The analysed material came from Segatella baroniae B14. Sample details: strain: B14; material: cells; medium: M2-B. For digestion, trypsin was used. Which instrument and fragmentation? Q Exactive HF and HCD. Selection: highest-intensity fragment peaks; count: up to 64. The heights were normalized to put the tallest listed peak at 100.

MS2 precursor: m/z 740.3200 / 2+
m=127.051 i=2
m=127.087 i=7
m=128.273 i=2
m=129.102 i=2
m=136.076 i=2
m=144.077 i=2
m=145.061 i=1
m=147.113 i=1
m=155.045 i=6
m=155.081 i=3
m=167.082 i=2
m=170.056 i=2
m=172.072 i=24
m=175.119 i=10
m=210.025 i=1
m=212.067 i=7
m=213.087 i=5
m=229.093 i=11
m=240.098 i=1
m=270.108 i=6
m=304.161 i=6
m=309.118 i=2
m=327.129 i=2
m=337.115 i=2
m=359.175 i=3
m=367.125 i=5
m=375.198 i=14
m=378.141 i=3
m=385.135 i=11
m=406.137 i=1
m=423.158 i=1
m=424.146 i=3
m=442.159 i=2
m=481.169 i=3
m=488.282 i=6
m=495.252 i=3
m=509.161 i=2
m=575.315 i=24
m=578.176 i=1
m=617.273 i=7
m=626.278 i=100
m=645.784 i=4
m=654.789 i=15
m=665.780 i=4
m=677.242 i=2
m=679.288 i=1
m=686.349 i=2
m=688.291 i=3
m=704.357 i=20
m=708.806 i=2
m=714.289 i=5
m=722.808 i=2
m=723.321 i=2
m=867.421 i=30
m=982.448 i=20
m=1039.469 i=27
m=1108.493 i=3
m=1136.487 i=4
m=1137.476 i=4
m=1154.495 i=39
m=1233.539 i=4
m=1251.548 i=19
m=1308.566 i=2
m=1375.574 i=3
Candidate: NGGPDGDYESLAER 0.99
Modified residues: none; Formula: C60H90N18O26; Share of listed intensity explained: 88%; Cleavages seen: 12 of 13; Species: Segatella baroniae
Identified fragments: 127.087 -> int GP-28, 136.076 -> Imm-Y, 144.077 -> a2, 155.045 -> b2-17, 155.081 -> int GP, 172.072 -> b2, 175.119 -> y1, 212.067 -> b3-17, 213.087 -> int PD, 229.093 -> b3, 270.108 -> int GPD, 304.161 -> y2, 309.118 -> b4-17, 327.129 -> int GGPD, 375.198 -> y3, 385.135 -> int PDGD, 423.158 -> b5-18, 424.146 -> b5-17, 481.169 -> b6-17, 488.282 -> y4, 575.315 -> y5, 617.273 -> y11-18^2+, 626.278 -> y11^2+, 645.784 -> y12-18^2+, 654.789 -> y12^2+, 677.242 -> int PDGDYE, 686.349 -> y6-18, 704.357 -> y6, 867.421 -> y7, 982.448 -> y8, 1039.469 -> y9, 1136.487 -> y10-18, 1137.476 -> y10-17, 1154.495 -> y10, 1233.539 -> y11-18, 1251.548 -> y11, 1308.566 -> y12